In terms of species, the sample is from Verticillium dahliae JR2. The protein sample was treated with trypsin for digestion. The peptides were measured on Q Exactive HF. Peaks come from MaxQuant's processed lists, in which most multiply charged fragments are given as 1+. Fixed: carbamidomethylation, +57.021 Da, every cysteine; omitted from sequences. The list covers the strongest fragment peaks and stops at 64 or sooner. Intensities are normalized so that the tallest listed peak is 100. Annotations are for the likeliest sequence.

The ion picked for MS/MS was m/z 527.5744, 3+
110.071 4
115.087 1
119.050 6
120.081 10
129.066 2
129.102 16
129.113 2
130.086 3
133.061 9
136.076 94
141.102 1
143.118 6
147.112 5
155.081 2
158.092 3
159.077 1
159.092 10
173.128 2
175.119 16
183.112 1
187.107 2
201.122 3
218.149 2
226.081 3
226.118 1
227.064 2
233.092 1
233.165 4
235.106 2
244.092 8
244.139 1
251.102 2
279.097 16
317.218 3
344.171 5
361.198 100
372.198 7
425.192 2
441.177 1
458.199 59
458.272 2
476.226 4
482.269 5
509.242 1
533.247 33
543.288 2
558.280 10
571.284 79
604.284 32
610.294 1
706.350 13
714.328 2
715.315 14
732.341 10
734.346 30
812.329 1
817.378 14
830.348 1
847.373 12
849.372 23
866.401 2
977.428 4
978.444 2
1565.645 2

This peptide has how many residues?
Length: 13 residues.

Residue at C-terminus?
Arginine, R.

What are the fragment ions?
175.119 = y1+ +R | 361.198 = y2+ +W | 476.226 = y3+ +D | 533.247 = y4+ +G | 604.284 = y5+ +A | 732.341 = y6+ +Q | 847.373 = y7+ +D | 458.199 = b4+ | 571.284 = b5+ +L | 734.346 = b6+ +Y | 849.372 = b7+ +D | 425.192 = b7++ | 977.428 = b8+ +Q | 158.092 = y1-NH3+ | 344.171 = y2-NH3+ | 714.328 = y6-H2O+ | 715.315 = y6-NH3+ | 830.348 = y7-NH3+ | 441.177 = b4-NH3+ | 129.113 = a1+ | 543.288 = a5+ | 706.350 = a6+ | 129.066 = internal AG | 244.092 = internal DQ | 251.102 = internal YD-CO | 279.097 = internal YD | 136.076 = imm Y | 159.092 = imm W

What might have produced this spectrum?
REGDLYDQAGDWR 0.99